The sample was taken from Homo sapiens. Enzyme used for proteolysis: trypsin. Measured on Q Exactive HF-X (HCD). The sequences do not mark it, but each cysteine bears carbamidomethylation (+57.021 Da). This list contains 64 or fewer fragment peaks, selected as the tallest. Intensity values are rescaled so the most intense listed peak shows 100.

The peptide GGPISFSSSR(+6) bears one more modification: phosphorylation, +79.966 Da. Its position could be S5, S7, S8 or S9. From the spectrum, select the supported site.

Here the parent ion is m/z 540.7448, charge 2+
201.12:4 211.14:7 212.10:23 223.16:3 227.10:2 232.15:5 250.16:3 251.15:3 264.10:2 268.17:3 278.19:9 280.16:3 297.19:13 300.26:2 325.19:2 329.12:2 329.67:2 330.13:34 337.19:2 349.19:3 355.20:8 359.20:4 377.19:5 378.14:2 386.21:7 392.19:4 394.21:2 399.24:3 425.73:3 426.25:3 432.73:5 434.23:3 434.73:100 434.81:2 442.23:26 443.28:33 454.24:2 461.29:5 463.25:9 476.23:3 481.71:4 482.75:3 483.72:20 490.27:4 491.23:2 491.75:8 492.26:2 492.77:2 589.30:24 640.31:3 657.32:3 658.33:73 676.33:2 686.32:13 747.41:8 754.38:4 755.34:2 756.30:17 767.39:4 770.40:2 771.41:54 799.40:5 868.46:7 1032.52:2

A modification at S5 accounts for y4 at 442.23 and y5 at 589.30, whereas one at S7 does not. On the basis of y3 at 355.20, y4 at 442.23 and y5 at 589.30, the site that fits is S5, not S8. The evidence from y3 at 355.20, y4 at 442.23 and y5 at 589.30 fits S5 and not S9. The site is S5, that is, GGPIS(ph)FSSSR(+6).

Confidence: 0.99
Identified fragments: y2 at 268.17, y3 at 355.20, y4 at 442.23, y5 at 589.30, y6 at 756.30, y8^2 at 483.72, b3 at 212.10, b4 at 325.19, y2-H2O at 250.16, y2-NH3 at 251.15, y3-H2O at 337.19, y6-H3PO4 at 658.33, y6-H3PO4^2 at 329.67, y7-H3PO4 at 771.41, y7-H3PO4^2 at 386.21, y8-H3PO4 at 868.46, y8-H3PO4^2 at 434.73, y9-H3PO4^2 at 463.25, b5-H3PO4 at 394.21, a4 at 297.19, internal PI at 211.14, internal PIS(ph) at 378.14